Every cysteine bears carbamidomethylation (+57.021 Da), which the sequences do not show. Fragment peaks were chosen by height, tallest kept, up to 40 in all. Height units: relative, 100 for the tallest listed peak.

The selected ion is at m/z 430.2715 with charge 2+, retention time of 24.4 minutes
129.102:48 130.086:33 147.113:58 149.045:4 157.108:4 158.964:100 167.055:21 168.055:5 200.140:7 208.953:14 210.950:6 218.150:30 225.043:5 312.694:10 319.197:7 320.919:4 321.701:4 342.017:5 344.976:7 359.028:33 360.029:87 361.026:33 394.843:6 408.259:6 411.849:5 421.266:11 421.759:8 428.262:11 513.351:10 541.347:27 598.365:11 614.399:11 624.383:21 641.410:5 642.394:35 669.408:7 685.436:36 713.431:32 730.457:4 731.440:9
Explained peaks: y1 147.113 | y2 218.150 | y3 319.197 | b4 428.262 | b5 541.347 | b6 642.394 | b6++ 321.701 | b7 713.431 | y1-H2O 129.102 | y1-NH3 130.086 | y2-H2O 200.140 | b6-H2O 624.383 | b6-H2O++ 312.694 | a5 513.351 | a6 614.399 | a7 685.436 | p-H2O++ 421.266 | p-NH3++ 421.759
Matches:
- RITGLTAK - 98%
Modifications: none
Formula: C37H70N12O11
Matched intensity: 51%
Bonds covered: 4 of 7
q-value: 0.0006
Source protein: Small ribosomal subunit protein bS18 (rpsR, P48946)
Position in protein: 39-46
Measured neutral mass: 858.528 Da
Order not shown by the fragments: R1-G4

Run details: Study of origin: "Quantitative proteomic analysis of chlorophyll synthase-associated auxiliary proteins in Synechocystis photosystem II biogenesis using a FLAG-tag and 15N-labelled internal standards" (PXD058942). Species: Synechocystis sp. PCC 6803. The study examines how chlorophyll synthase (ChlG) associates with Ycf39 and the high-light-inducible proteins HliC and HliD during photosystem II biogenesis in Synechocystis. FLAG-tagged ChlG complexes were pulled down from thylakoid membranes and quantified by mass spectrometry against 15N-labelled artificial protein standards. The deposited runs are two replicate pulldowns from the HliC knock-out strain after a shift to high light. Proteins were proteolysed with trypsin. Run on Q Exactive HF.